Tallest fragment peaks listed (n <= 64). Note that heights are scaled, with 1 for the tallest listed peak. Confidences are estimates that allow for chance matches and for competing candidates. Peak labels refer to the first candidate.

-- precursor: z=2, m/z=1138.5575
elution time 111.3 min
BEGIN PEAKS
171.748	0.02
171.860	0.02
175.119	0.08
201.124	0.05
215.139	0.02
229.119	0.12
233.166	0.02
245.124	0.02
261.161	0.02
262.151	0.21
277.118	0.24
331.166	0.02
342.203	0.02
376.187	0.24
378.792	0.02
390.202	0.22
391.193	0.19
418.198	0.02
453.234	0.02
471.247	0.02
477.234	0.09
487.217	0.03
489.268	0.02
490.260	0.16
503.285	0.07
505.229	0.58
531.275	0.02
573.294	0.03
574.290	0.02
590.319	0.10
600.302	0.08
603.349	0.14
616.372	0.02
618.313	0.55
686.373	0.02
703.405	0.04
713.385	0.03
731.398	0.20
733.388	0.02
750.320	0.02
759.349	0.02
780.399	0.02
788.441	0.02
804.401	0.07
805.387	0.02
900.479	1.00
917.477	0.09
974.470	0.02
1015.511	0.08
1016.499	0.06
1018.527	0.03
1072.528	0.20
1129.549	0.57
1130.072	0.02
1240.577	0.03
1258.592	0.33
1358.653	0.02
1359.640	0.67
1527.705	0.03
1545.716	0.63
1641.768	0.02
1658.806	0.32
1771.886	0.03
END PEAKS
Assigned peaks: 175.119 y1 | 262.151 y2 | 391.193 y3 | 490.260 y4 | 603.349 y5 | 900.479 y8 | 1015.511 y9 | 1072.528 y10 | 1129.549 y11 | 1258.592 y12 | 1359.640 y13 | 1545.716 y14 | 1658.806 y15 | 1771.886 y16 | 229.119 b2 | 376.187 b3 | 505.229 b4 | 618.313 b5 | 731.398 b6 | 917.477 b7 | 1018.527 b8 | 245.124 y2-NH3 | 1240.577 y12-H2O | 1527.705 y14-H2O | 1641.768 y15-NH3 | 487.217 b4-H2O | 600.302 b5-H2O | 713.385 b6-H2O | 201.124 a2 | 477.234 a4 | 590.319 a5 | 703.405 a6 | 233.166 internal LF-CO | 261.161 internal LF | 277.118 internal FE | 342.203 internal EIV | 390.202 internal LFE | 471.247 internal EIVE | 503.285 internal LFEI
Potential peptides:
1. DLFEILWTEGGDPAEIVESR - 99%
Modifications: none | Mass error: -0.2 ppm | Bonds covered: 16 of 19 | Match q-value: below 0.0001 | Neutral mass: 2275.100 Da | Residues whose order the peaks leave open: D1-L2, P13-E15

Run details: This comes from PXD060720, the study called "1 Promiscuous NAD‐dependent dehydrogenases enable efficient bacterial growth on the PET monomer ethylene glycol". The sample was obtained from Paracoccus denitrificans SD1. Recorded for this sample: material: cells. The peptides result from digestion with trypsin. Spectra from Orbitrap Exploris 480, fragmentation method HCD.